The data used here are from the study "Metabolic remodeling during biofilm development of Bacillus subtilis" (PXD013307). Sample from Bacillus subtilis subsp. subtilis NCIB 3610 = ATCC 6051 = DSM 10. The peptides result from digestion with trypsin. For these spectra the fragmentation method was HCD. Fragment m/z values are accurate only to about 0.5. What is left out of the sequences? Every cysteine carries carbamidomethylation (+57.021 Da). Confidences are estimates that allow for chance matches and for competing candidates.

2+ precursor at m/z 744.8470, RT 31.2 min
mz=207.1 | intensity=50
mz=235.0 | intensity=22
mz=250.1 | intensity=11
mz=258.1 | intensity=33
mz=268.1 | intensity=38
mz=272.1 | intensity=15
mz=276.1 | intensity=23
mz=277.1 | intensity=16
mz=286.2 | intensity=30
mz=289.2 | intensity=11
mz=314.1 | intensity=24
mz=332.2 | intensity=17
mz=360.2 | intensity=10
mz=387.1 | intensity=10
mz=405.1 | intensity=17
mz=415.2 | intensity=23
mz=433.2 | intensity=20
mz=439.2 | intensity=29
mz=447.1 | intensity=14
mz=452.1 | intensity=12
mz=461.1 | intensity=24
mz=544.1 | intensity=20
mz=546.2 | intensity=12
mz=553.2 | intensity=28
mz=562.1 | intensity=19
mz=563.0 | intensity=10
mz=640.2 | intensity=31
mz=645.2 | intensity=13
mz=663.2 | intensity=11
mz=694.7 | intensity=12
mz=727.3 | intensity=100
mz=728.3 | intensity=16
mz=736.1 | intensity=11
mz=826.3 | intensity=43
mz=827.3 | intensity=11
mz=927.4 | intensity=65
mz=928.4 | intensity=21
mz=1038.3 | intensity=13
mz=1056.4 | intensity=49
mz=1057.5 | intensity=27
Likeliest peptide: TPSFETVSSNYEK - very strong, 99%
Modified residues: none
Theoretical neutral mass: 1487.6780 Da
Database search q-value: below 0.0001
Protein match: Anthranilate synthase component 1 (trpE, P03963)
Location: 219-231
Stretches of unproven order: T1-S3, E12-K13
Matched peaks: 258.1 [a3+] | 268.1 [b3-H2O+] | 276.1 [y2+] | 286.2 [b3+] | 405.1 [a4+] | 415.2 [b4-H2O+] | 433.2 [b4+] | 439.2 [y3+] | 544.1 [b5-H2O+] | 553.2 [y4+] | 562.1 [b5+] | 640.2 [y5+] | 645.2 [b6-H2O+] | 663.2 [b6+] | 727.3 [y6+] | 728.3 [y6+ isotope] | 736.1 [precursor-H2O++] | 826.3 [y7+] | 827.3 [y7+ isotope] | 927.4 [y8+] | 928.4 [y8+ isotope] | 1056.4 [y9+] | 1057.5 [y9+ isotope]